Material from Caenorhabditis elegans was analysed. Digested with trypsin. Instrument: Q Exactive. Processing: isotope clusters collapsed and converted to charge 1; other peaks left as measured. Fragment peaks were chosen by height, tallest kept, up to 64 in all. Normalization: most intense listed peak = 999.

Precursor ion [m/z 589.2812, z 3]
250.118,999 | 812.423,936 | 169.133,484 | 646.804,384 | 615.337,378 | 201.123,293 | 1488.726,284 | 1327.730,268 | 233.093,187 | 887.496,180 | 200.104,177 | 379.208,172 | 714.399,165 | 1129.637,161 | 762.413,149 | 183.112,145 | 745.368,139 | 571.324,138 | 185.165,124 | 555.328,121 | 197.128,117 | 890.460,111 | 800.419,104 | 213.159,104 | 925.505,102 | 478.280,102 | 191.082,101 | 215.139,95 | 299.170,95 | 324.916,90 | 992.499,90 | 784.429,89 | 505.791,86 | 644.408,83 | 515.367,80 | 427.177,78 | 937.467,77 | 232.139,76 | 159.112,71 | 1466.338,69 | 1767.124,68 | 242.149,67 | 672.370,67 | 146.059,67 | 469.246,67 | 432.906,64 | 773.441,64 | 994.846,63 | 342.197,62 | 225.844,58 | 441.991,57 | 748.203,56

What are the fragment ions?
[(232.139, "y2"), (379.208, "y3"), (478.280, "y4"), (615.337, "y5"), (762.413, "y6"), (890.460, "y7"), (646.804, "y11++"), (1488.726, "y13"), (745.368, "y6-NH3"), (250.118, "a2")]

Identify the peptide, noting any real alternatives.
NYPVDDATQFHVFGR
Probability: 99%
Alternative assignments: none in contention

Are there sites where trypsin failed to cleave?
No missed sites.

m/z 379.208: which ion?
m/z 379.208 is identified as y3, representing the last 3 residues (FGR), charge 1+.

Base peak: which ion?
m/z 250.118 corresponds to a2, i.e. the first 2 residues (NY), charge 1+, minus CO.

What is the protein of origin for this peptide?
Tr-type G domain-containing protein (eftu-2, Q23463), residues 485 to 499 (other genes whose proteins hold it: 1).